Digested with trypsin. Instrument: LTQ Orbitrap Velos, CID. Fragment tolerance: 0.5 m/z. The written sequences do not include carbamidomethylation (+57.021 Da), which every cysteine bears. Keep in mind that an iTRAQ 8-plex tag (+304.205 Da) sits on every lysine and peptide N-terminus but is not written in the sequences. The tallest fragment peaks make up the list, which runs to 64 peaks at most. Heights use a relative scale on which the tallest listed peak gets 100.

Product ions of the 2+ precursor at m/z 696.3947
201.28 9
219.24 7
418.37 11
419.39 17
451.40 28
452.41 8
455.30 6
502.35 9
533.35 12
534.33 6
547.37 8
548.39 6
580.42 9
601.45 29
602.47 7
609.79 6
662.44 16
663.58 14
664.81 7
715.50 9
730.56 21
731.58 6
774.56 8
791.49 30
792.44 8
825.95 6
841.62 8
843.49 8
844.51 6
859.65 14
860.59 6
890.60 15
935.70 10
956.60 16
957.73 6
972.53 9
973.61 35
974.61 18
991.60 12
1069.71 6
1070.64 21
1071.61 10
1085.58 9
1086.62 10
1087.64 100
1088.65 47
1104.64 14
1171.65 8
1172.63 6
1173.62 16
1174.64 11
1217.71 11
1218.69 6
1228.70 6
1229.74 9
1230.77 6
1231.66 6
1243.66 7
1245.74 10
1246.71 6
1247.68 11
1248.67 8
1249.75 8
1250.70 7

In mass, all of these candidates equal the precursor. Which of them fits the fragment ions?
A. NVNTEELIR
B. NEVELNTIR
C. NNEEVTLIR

C. Matched b and y ions stand at 5 for A, 6 for B and 13 for C.

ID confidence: 99%
Peaks accounted for: b1 (419.39) | y4 (502.35) | b2 (533.35) | y5 (601.45) | y5 isotope (602.47) | b3 (662.44) | y6 (730.56) | y6 isotope (731.58) | b4-NH3 (774.56) | b4 (791.49) | b4 isotope (792.44) | y7-H2O (841.62) | y7 (859.65) | y7 isotope (860.59) | b5 (890.60) | y8-NH3 (956.60) | y8-NH3 isotope (957.73) | y8 (973.61) | b6 (991.60) | b7-H2O (1086.62) | b7-NH3 (1087.64) | b7-NH3 isotope (1088.65) | b7 (1104.64) | b8 (1217.71) | b8 isotope (1218.69)